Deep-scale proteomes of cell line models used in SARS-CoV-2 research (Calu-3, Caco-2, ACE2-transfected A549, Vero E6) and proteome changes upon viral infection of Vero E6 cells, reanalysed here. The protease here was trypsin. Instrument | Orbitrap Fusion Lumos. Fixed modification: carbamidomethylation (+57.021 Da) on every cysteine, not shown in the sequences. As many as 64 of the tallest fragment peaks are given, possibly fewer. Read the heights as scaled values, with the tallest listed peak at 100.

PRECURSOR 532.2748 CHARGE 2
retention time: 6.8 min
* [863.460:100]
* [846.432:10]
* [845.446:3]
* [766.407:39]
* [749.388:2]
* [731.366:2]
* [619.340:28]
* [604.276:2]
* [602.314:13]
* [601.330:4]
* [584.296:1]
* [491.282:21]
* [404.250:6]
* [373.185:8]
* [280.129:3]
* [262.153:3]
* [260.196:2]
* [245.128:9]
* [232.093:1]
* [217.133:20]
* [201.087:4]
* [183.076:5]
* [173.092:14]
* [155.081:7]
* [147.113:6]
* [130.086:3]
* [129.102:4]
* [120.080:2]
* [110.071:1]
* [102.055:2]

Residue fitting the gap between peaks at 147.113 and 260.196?
Between the peaks lies a gap of 113.083, matching leucine or isoleucine (L/I), for which the residue mass is 113.084.

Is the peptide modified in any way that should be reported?
Nope.

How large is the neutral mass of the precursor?
(m/z − 1.00728) × 2 = 1062.535 Da.

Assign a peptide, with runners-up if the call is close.
EAPFQSGSLK
Confidence in the match: 0.99

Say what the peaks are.
102.055: a1+; 120.080: F immonium; 129.102: y1-H2O+; 130.086: y1-NH3+; 147.113: y1+; 173.092: a2+; 183.076: b2-H2O+; 201.087: b2+; 217.133: internal-PF-CO; 232.093: internal-SGS; 245.128: internal-PF; 260.196: y2+; 280.129: b3-H2O+; 373.185: internal-PFQ; 404.250: y4+; 491.282: y5+; 601.330: y6-H2O+; 602.314: y6-NH3+; 604.276: internal-PFQSGS; 619.340: y6+; 749.388: y7-NH3+; 766.407: y7+; 845.446: y8-H2O+; 846.432: y8-NH3+; 863.460: y8+

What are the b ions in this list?
b2.

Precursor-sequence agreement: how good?
We calculate m/z 532.2746, so the error is +0.4 ppm.